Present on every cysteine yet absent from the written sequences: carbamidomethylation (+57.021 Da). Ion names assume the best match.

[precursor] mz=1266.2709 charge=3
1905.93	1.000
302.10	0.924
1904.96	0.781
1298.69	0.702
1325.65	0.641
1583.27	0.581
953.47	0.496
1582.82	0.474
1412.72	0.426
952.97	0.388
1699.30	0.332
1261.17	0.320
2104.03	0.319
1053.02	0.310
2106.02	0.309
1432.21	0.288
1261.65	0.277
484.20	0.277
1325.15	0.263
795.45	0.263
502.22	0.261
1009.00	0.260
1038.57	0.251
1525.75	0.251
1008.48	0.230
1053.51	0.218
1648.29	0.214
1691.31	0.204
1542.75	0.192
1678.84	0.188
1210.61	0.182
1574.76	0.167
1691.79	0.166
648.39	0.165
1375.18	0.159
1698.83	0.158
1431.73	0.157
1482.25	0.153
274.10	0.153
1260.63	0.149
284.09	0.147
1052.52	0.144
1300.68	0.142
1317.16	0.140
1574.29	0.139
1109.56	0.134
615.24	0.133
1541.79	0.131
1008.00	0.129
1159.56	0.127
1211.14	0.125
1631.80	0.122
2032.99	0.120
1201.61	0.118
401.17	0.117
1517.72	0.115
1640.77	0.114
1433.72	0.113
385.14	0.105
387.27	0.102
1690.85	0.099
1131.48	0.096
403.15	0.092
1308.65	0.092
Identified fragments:
ion	m/z
y3 +LVR	387.27
y6 +GGF	648.39
y7 +F	795.45
y10 +GSV	1038.57
y12 +PY	1298.69
y13 +N	1412.72
y14 +E	1541.79
y15 +H	1678.84
y17²⁺ +PE	952.97
y18 +Q	2032.99
y19 +A	2104.03
y19²⁺	1052.52
y23²⁺	1260.63
y24²⁺ +E	1325.15
y27²⁺ +TNV	1482.25
y28²⁺ +S	1525.75
y30²⁺ +MN	1648.29
y31²⁺ +T	1698.83
b3 +DGE	302.10
b4 +V	401.17
b5 +T	502.22
y18-H2O²⁺	1008.00
y18-NH3²⁺	1008.48
y22-NH3²⁺	1201.61
b3-H2O	284.09
b5-H2O	484.20
b6-H2O	615.24
a3	274.10
y17²⁺ iso1	953.47
y19²⁺ iso1	1053.02
y24²⁺ iso1	1325.65
Sequence: DGEVTMNSTNVETTTIAQPEHENPYGSVFGGFLVR (99%)
Mods: none; Elemental formula: C164H250N44O58S; Calculated mass: 3795.7686 Da; Backbone bonds with an ion: 18 of 34; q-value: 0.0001

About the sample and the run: The runs appear to be proteomic (1 µg total) injections of what may be sand samples, possibly extracted with acetic acid. They fall into two groups (e1 and e2) with three runs each. Apparently 1 µg total protein injected on a Q Exactive with a 12 cm column at room temperature; acetic acid may have been used in extraction. Digestion enzyme: trypsin. Ion dissociation was performed by HCD.